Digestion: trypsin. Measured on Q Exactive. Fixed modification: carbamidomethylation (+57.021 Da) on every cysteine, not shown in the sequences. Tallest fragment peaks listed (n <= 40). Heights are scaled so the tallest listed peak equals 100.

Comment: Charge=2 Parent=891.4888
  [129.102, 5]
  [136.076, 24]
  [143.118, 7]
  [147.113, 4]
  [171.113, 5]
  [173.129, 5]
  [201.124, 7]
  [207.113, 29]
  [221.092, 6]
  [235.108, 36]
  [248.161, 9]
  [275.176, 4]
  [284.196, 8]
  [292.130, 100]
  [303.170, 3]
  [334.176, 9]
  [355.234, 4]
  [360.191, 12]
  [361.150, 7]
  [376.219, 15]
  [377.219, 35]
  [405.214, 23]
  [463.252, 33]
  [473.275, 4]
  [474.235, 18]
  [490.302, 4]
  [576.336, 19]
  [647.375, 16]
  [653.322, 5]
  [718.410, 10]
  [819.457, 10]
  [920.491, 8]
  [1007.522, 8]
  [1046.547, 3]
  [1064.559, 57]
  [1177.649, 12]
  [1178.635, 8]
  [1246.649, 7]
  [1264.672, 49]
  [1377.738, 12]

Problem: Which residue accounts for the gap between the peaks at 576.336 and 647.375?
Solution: Peak-to-peak difference 71.039; matches alanine (A), residue mass 71.037.

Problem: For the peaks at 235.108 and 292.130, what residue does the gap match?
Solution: The gap equals 57.022 and corresponds to glycine (G), which has a residue mass of 57.021.

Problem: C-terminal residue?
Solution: K (lysine).

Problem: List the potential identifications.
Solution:
* AYGLISLGSTTAALSGATK, 0.99

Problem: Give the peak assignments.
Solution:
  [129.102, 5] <y1-H2O>
  [136.076, 24] <immonium Y>
  [143.118, 7] <internal GL-CO>
  [147.113, 4] <y1>
  [171.113, 5] <internal GL>
  [173.129, 5] <internal IS-CO>
  [201.124, 7] <internal IS>
  [207.113, 29] <a2>
  [221.092, 6] <internal YG>
  [235.108, 36] <b2>
  [248.161, 9] <y2>
  [275.176, 4] <?>
  [284.196, 8] <internal GLI>
  [292.130, 100] <b3>
  [303.170, 3] <?>
  [334.176, 9] <internal YGL>
  [355.234, 4] <?>
  [360.191, 12] <?>
  [361.150, 7] <?>
  [376.219, 15] <y4>
  [377.219, 35] <a4>
  [405.214, 23] <b4>
  [463.252, 33] <y5>
  [473.275, 4] <?>
  [474.235, 18] <?>
  [490.302, 4] <?>
  [576.336, 19] <y6>
  [647.375, 16] <y7>
  [653.322, 5] <?>
  [718.410, 10] <b7>
  [819.457, 10] <y9>
  [920.491, 8] <?>
  [1007.522, 8] <?>
  [1046.547, 3] <b11-H2O>
  [1064.559, 57] <b11>
  [1177.649, 12] <y13>
  [1178.635, 8] <?>
  [1246.649, 7] <?>
  [1264.672, 49] <y14>
  [1377.738, 12] <?>

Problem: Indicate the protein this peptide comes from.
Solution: Glutamate mutase epsilon subunit (glmE, S6A3L8, Treponema pedis), residues 304 to 322.

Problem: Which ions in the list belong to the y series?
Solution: y1, y2, y4, y5, y6, y7, y9, y13 and y14.